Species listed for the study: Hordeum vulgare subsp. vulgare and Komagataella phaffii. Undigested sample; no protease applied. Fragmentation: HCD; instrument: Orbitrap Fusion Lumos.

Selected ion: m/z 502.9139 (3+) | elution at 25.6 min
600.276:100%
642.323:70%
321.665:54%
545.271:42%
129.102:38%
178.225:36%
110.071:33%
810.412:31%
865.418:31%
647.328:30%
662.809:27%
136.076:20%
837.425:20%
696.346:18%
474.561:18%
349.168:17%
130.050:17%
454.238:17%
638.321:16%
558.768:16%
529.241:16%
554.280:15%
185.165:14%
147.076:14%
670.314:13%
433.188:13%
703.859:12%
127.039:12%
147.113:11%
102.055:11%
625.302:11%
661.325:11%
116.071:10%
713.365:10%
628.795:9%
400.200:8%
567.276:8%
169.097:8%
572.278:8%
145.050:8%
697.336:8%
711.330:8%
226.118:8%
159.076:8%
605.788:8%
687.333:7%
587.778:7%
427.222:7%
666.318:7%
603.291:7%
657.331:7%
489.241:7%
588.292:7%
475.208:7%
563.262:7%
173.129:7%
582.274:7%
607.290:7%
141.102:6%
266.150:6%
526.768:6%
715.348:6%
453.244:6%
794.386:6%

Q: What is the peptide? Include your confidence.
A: RQDEAPPAPPSREG - near certain

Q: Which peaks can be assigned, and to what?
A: 600.276 = b5 | 642.323 = y6 | 321.665 = y6++ | 545.271 = y5 | 810.412 = y8 | 865.418 = b8 | 837.425 = a8 | 696.346 = y7-NH3 | 349.168 = b6++ | 454.238 = y9++ | 529.241 = b4 | 554.280 = y11++ | 102.055 = immonium E | 625.302 = y6-NH3 | 713.365 = y7 | 400.200 = b3 | 169.097 = internal-AP | 572.278 = a5 | 697.336 = b6 | 582.274 = b5-H2O | 141.102 = internal-AP-CO | 266.150 = internal-APP | 794.386 = b7

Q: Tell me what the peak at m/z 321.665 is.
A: Peak m/z 321.665 -> y6++: the last 6 residues (PPSREG), charge 2+.

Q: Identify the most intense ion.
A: The ion b5 accounts for m/z 600.276: the first 5 residues (RQDEA), charge 1+.